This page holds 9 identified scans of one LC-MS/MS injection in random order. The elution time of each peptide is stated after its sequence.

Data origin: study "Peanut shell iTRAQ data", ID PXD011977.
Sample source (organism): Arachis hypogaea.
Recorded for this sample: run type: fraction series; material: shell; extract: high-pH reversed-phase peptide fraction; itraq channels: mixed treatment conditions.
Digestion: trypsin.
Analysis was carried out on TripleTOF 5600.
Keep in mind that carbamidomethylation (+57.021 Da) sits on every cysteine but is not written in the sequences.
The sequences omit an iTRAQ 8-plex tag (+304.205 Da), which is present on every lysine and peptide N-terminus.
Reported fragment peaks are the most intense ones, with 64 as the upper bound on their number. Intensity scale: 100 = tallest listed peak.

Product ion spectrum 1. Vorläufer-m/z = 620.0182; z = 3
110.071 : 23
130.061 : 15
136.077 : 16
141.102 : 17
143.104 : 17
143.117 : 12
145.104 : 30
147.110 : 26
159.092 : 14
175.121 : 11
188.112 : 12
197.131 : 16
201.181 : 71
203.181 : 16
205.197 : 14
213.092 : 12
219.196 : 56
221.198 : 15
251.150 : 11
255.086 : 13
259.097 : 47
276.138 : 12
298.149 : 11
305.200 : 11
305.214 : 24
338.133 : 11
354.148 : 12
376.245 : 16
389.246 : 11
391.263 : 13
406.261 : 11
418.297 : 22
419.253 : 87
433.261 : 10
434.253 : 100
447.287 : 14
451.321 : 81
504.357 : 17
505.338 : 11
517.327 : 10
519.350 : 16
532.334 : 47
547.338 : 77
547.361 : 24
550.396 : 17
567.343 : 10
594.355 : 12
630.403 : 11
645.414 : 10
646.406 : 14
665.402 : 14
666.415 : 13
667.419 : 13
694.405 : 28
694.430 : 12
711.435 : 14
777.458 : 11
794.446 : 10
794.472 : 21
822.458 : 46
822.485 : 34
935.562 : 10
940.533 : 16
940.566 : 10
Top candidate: ELFQLEEDVK
P(correct): 0.99
Fragment assignments: 451.32 y1, 550.40 y2, 665.40 y3, 794.45 y4, 434.25 b1, 547.34 b2, 694.41 b3, 822.46 b4, 935.56 b5, 406.26 a1, 519.35 a2, 666.42 a3, 794.47 a4, 305.21 tag ion
Elution time: 34.0 minutes

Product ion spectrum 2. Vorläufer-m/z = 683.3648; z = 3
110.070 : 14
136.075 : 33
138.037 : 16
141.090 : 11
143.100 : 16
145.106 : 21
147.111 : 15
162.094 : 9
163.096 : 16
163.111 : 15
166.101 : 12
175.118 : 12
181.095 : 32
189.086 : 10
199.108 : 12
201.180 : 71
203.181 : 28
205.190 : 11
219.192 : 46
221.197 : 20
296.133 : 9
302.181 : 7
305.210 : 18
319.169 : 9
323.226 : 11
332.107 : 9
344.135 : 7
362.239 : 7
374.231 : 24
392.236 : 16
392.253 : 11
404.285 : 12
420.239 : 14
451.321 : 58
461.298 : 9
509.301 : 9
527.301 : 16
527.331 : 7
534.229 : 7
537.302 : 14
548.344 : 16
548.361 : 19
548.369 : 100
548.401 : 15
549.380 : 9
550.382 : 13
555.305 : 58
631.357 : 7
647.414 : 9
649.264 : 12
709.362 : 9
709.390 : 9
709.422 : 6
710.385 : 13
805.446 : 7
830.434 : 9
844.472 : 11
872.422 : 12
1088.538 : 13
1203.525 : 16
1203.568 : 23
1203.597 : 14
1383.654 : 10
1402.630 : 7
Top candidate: SYPGYTDDPTVPK
P(correct): 0.99
Fragment assignments: 451.32 y1, 548.37 y2, 392.25 b1, 555.31 b2, 709.39 b4, 1088.54 b7, 1203.57 b8, 537.30 b2-H2O, 1383.65 b10-H2O, 136.08 imm(Y)
Elution time: 13.3 minutes

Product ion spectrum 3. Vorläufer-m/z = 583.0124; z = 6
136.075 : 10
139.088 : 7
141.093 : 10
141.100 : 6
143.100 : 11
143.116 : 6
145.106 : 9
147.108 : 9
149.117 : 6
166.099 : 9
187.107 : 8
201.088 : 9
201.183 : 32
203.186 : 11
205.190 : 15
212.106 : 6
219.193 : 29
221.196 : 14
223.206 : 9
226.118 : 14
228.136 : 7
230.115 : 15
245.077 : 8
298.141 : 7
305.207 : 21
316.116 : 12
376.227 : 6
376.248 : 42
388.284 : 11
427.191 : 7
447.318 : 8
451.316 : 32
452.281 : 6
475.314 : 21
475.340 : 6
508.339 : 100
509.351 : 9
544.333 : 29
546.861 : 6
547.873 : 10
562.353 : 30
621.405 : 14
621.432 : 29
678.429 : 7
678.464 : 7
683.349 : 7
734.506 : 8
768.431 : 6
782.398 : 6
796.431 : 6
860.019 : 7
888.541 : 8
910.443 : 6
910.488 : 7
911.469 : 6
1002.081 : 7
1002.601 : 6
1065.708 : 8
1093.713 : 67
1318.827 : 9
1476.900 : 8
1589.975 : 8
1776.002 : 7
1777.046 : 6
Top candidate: AVSVKPQTGIEGLNIAEDVTQLIGK
P(correct): 0.99
Fragment assignments: 451.32 y1, 508.34 y2, 621.43 y3, 734.51 y4, 376.25 b1, 475.31 b2, 562.35 b3, 1093.71 b5, 1318.83 b7, 1476.90 b9, 1589.98 b10, 860.02 b11^2+, 888.54 b12^2+, 1002.08 b14^2+, 544.33 b3-H2O, 447.32 a2, 187.11 internal VS, 201.09 internal AE, 226.12 internal PQ, 228.14 internal LN, 230.12 internal QT, 245.08 internal ED
Elution time: 53.1 minutes

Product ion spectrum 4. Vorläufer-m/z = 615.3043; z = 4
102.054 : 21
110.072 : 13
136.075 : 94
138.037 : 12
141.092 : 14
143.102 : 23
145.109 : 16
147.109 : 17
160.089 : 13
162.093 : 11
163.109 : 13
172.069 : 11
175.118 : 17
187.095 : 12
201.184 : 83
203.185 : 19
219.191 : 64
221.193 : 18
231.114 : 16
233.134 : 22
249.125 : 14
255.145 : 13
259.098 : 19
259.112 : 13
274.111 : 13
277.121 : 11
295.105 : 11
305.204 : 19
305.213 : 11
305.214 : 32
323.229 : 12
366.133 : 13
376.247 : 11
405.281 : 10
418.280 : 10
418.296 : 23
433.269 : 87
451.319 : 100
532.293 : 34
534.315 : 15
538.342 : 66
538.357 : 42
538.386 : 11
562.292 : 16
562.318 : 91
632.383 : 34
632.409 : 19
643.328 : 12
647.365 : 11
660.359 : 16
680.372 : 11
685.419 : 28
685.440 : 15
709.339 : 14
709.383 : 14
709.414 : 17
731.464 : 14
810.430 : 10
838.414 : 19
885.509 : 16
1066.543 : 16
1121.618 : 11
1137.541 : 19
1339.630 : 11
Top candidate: QEFEGGNASDYAAEFSK
P(correct): 0.99
Fragment assignments: 451.32 y1, 538.36 y2, 685.42 y3, 885.51 y5, 433.27 b1, 562.32 b2, 709.38 b3, 838.41 b4, 1137.54 b8, 1339.63 b10, 405.28 a1, 534.32 a2, 810.43 a4, 366.13 internal SDY, 102.05 imm(E), 136.08 imm(Y), 305.21 tag ion
Elution time: 23.8 minutes

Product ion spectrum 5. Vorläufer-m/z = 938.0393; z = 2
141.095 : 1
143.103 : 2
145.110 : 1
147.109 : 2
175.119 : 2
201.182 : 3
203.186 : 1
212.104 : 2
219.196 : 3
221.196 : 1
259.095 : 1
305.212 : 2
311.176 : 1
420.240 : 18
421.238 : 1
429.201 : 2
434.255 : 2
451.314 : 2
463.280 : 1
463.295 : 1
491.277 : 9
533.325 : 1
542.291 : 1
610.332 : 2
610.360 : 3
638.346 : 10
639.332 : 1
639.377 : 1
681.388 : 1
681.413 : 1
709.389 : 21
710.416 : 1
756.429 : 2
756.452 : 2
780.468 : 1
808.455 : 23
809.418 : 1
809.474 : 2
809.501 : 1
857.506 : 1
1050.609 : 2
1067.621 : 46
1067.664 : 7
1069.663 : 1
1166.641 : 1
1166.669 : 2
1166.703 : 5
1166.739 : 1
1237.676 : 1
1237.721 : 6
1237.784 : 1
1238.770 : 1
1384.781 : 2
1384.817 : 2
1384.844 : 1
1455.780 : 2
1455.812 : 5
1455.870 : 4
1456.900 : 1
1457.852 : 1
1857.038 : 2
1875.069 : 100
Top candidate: DAFAVPITPNVSLAR
P(correct): 0.99
Fragment assignments: 175.12 y1, 756.43 y7, 1067.62 y10, 1166.70 y11, 1237.72 y12, 1384.78 y13, 1455.81 y14, 420.24 b1, 491.28 b2, 638.35 b3, 709.39 b4, 808.46 b5, 1050.61 y10-NH3, 463.28 a2, 610.36 a3, 681.39 a4, 1875.07 prec, 212.10 internal PN, 305.21 tag ion
Elution time: 31.9 minutes

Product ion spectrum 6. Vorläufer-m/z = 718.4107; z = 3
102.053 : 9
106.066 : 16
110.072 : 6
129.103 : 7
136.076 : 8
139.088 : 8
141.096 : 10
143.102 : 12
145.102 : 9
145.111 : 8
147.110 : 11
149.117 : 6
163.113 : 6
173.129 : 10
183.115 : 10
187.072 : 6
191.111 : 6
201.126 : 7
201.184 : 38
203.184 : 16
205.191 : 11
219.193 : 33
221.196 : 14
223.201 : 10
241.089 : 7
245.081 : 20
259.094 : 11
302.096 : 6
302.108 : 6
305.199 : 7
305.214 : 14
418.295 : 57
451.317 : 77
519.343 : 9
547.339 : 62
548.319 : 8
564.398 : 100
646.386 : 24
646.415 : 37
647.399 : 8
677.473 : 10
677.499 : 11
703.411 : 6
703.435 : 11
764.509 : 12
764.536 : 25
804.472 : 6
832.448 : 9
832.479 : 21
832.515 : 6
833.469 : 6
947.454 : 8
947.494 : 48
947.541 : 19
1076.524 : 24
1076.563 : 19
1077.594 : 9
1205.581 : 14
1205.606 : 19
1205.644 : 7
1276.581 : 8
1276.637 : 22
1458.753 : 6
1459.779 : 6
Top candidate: LEVGEDEEALSILK
P(correct): 0.99
Fragment assignments: 451.32 y1, 564.40 y2, 677.50 y3, 764.51 y4, 418.30 b1, 547.34 b2, 646.42 b3, 703.44 b4, 832.48 b5, 947.49 b6, 1076.52 b7, 1205.58 b8, 1276.64 b9, 1458.75 b11-H2O, 519.34 a2, 804.47 a5, 187.07 internal GE, 259.09 internal EE, 302.10 internal GED, 102.05 imm(E), 305.21 tag ion
Elution time: 38.9 minutes

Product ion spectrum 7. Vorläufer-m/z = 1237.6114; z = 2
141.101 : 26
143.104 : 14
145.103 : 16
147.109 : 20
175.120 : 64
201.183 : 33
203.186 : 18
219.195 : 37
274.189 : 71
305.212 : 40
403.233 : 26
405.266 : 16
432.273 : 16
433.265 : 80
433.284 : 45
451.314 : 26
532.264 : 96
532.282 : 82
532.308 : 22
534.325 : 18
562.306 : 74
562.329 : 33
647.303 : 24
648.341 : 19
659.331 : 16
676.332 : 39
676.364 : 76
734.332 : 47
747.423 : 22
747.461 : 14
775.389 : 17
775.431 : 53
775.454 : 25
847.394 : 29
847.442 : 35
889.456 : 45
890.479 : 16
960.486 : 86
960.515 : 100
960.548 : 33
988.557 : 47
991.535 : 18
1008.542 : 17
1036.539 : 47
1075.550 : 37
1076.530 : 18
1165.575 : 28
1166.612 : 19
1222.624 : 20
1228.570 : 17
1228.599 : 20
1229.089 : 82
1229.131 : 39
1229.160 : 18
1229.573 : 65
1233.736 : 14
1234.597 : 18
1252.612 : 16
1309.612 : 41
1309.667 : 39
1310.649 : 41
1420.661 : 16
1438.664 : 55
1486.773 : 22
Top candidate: QENVNFESFDILSDEEVR
P(correct): 0.99
Fragment assignments: 175.12 y1, 274.19 y2, 403.23 y3, 532.26 y4, 647.30 y5, 734.33 y6, 960.49 y8, 1309.61 y11, 1438.66 y12, 433.27 b1, 562.31 b2, 676.36 b3, 775.43 b4, 889.46 b5, 1036.54 b6, 1165.58 b7, 1252.61 b8, 1420.66 y12-H2O, 659.33 b3-NH3, 1234.60 b8-H2O, 534.33 a2, 1008.54 a6, 1228.60 prec-H2O^2+, 1229.09 prec-NH3^2+, 305.21 tag ion
Elution time: 42.4 minutes

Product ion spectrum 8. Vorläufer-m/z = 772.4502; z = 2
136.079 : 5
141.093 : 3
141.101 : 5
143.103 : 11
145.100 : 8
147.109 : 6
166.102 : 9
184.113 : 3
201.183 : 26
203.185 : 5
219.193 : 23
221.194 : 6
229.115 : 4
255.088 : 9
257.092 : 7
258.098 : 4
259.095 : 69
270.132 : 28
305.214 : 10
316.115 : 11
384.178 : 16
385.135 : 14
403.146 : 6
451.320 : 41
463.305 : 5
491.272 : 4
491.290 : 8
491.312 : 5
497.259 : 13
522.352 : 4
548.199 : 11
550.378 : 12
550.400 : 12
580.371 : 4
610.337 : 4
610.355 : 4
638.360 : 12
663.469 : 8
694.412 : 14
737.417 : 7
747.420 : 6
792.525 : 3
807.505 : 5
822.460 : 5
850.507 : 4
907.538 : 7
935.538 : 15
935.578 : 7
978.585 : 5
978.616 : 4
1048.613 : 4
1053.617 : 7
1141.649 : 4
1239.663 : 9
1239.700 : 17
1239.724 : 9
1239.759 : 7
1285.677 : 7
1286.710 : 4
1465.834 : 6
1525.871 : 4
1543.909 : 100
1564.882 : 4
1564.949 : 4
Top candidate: WFVLNEK
P(correct): 0.90
Fragment assignments: 451.32 y1, 580.37 y2, 694.41 y3, 1053.62 y6, 491.29 b1, 638.36 b2, 737.42 b3, 850.51 b4, 463.31 a1, 610.36 a2, 1543.91 prec, 305.21 tag ion
Elution time: 32.1 minutes

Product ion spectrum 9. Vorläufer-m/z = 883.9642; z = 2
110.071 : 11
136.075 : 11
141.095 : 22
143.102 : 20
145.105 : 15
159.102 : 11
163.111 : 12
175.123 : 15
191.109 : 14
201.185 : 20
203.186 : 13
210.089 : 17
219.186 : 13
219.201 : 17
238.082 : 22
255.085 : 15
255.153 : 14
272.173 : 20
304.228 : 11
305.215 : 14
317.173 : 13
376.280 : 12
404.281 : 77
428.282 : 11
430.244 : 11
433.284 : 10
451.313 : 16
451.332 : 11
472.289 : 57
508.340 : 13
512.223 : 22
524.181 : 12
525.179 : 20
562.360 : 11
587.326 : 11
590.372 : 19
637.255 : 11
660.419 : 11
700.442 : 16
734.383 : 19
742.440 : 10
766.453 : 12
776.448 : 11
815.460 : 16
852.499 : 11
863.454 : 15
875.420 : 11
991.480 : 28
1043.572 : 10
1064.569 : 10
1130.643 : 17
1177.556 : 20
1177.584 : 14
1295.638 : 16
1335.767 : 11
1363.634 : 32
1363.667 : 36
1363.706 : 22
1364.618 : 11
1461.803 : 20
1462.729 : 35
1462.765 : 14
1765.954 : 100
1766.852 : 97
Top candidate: VWWQEFDVTPR
P(correct): 0.99
Fragment assignments: 272.17 y2, 472.29 y4, 587.33 y5, 734.38 y6, 991.48 y8, 1177.56 y9, 1363.63 y10, 404.28 b1, 590.37 b2, 776.45 b3, 1295.64 b7, 376.28 a1, 562.36 a2, 305.22 tag ion
Elution time: 43.5 minutes